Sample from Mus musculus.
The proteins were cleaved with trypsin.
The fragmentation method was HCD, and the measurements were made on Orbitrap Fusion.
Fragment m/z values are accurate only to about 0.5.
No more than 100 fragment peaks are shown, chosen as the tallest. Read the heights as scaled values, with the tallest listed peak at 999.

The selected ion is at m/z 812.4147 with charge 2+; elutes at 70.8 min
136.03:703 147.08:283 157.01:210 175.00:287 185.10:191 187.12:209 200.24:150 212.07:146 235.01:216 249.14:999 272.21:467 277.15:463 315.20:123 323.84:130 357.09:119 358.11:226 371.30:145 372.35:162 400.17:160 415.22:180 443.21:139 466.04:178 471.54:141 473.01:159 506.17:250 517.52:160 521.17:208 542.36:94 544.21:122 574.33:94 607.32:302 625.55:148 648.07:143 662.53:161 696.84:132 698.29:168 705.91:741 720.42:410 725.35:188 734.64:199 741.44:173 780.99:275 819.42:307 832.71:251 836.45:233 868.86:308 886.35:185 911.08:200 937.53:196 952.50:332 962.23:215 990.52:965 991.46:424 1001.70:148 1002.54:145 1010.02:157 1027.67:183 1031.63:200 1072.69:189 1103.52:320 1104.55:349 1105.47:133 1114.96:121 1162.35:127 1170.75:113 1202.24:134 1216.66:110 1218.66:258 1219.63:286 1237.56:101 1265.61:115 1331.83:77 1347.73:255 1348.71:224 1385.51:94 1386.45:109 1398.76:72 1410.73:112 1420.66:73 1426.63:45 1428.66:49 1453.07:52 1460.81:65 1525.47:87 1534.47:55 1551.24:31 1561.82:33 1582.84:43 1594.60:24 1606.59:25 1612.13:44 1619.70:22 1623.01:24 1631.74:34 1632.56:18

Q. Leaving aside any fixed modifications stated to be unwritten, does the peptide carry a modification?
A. None.

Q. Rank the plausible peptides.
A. YLEDLGNVLTSSNAK (high)

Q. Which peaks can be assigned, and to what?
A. 147.08 [y1], 506.17 [y5], 607.32 [y6], 720.42 [y7], 819.42 [y8], 990.52 [y10], 1103.52 [y11], 1218.66 [y12], 1347.73 [y13], 277.15 [b2], 521.17 [b4], 315.20 [y3-NH3], 886.35 [b8-H2O], 249.14 [a2], 991.46 [y10 iso1], 1348.71 [y13 iso1]

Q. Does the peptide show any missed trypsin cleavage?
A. No missed sites.